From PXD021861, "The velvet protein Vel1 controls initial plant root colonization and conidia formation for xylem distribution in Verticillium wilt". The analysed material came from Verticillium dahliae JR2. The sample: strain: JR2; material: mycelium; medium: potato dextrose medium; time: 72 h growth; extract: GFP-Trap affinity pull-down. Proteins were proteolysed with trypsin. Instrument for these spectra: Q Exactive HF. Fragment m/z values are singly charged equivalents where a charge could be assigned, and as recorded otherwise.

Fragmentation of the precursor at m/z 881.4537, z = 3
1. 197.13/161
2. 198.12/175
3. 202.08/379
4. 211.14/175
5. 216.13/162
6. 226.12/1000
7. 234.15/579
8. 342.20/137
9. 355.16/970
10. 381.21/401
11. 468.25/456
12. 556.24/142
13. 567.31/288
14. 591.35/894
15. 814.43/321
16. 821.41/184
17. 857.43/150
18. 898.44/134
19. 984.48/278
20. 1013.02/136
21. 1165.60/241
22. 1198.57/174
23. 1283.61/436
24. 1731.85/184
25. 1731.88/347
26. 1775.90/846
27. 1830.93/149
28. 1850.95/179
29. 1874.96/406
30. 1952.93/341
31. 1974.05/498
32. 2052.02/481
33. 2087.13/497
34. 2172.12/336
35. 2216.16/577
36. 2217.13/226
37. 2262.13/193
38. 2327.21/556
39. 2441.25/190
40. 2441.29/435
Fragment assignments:
234.15 y2 +SK
381.21 y3 +F
591.35 y5 +PL
1775.90 y17
1874.96 y18 +V
1974.05 y19 +V
2087.13 y20 +L
2216.16 y21 +E
2441.29 y23 +PQ
814.43 y23^3
202.08 b2 +SN
556.24 b5 +PQE
1952.93 b19
2052.02 b20 +V
2262.13 b22 +PL
216.13 y2-H2O
1198.57 y11-NH3
2327.21 y22-NH3
197.13 VP internal
198.12 PQ-CO internal
211.14 PL internal
226.12 PQ internal
342.20 ELV internal
355.16 PQE internal
468.25 PQEL internal
567.31 PQELV internal
Likeliest peptide: SNPQELVVPVIGGHSGETIVPLFSK plus a calcium ion in place of two protons (+37.947 Da), site not determined
Chance of being right: 40%